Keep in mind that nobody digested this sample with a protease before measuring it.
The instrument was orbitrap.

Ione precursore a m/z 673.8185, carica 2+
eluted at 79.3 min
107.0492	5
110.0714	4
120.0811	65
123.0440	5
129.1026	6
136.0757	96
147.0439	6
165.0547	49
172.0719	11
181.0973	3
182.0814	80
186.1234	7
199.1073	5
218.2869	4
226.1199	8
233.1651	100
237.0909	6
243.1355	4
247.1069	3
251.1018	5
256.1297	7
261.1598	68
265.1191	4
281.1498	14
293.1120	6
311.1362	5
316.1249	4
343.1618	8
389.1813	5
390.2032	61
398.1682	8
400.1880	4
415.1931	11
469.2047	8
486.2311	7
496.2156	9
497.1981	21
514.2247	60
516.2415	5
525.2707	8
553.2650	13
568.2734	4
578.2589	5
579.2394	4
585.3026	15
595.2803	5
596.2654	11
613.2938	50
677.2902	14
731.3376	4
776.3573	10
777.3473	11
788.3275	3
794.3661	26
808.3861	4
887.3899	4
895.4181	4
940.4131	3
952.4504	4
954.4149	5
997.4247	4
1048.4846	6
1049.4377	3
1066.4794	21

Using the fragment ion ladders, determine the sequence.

The precursor m/z of 673.8185 at charge 2+ translates to a neutral mass of 1345.622 Da.

y ions in order from the C-terminus, measured from water plus a proton (19.018):
y1 182.0814: +163.0636 = Y
y2 281.1498: +99.0684 = V
y 596.2654: +315.1156 = tentatively E + W, order unknown
y 794.3661: +198.1007 = tentatively P + T, order unknown
From the last y ion to the whole peptide (MH+): 552.26 = unidentified residues

We read the b series from the N-terminus, starting from a proton (1.007):
b2 261.1598: +260.1525 = tentatively F + L/I, order unknown
b3 390.2032: +129.0434 = E
b4 553.2650: +163.0618 = Y
b 808.3861: +255.1211 = unidentified residues
b 895.4181: +87.0320 = S
b 952.4504: +57.0323 = G
b 1066.4794: +114.0290 = N
Remainder from the last b ion to MH+ minus water: 262.14 = tentatively V + Y, order unknown

Across the two ladders, b 808.3861 to the complement of y 596.2654: 57.01 = G

Together the steps give <gap 260.1525>EY<gap 198.1007>GSGNVY, with each open stretch written as its mass.

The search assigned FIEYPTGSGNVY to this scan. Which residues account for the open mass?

260.1525: FI, 260.152 by calculation
198.1007: PT, 198.100 by calculation
Whole peptide: calculated 1345.619 Da, measured 1345.622.

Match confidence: 0.99
Peak annotations: 120.0811 Imm-F, 136.0757 Imm-Y, 172.0719 internal GN, 181.0973 internal PT-H2O, 182.0814 y1, 199.1073 internal PT, 233.1651 a2, 243.1355 internal IE, 256.1297 internal PTG, 261.1598 b2, 265.1191 internal EY-CO, 281.1498 y2, 293.1120 internal EY, 316.1249 internal GSGN, 343.1618 internal PTGS, 390.2032 b3, 514.2247 internal PTGSGN, 525.2707 a4, 553.2650 b4, 578.2589 y6-H2O, 579.2394 y6-NH3, 596.2654 y6, 776.3573 y8-H2O, 777.3473 y8-NH3, 794.3661 y8, 808.3861 b7, 895.4181 b8, 940.4131 y9-NH3, 952.4504 b9, 1048.4846 b10-H2O, 1066.4794 b10